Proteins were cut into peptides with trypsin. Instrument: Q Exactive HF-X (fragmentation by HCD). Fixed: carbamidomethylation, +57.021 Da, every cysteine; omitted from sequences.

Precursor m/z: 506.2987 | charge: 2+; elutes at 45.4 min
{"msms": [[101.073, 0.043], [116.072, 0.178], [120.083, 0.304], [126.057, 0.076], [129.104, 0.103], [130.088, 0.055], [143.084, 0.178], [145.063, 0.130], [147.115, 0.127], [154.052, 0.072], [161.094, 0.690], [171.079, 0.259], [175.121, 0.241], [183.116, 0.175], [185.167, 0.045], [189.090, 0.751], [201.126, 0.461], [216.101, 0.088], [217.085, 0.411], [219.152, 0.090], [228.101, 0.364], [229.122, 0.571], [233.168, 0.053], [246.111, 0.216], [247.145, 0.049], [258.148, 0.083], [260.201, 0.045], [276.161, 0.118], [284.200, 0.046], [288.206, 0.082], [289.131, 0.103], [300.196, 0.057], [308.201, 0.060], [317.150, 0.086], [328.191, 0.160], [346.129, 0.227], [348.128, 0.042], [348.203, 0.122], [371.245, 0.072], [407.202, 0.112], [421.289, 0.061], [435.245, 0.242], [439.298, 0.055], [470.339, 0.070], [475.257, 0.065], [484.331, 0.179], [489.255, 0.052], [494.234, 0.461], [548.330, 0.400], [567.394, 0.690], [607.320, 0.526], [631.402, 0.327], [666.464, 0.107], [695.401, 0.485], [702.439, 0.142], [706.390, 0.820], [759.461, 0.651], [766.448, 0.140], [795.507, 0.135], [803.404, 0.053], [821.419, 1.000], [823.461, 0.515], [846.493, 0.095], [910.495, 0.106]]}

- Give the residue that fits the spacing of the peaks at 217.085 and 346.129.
  For a gap of 129.044, the match is glutamate (E), with residue mass 129.043.

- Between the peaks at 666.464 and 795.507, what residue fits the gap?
  A gap of 129.043 fits glutamate (E), residue mass 129.043.

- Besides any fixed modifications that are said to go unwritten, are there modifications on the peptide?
  None to report.

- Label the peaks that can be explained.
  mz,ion
147.115,y1 +K
260.201,y2 +L
470.339,y4 +PL
567.394,y5 +P
284.200,y5^2
666.464,y6 +V
795.507,y7 +E
217.085,b2 +SE
346.129,b3 +E
129.104,y1-H2O
130.088,y1-NH3
189.090,a2

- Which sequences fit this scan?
  SEEVPPLLK (confidence 99%)
Further peaks fit a co-eluting peptide: TSGAFIM[Oxidation]LR/2 at m/z 506.28, with y1 175.121, b3 246.111, y2 288.206, b4 317.150, y3 435.245, y4 548.330, y5 695.401, y7 823.461, y8 910.495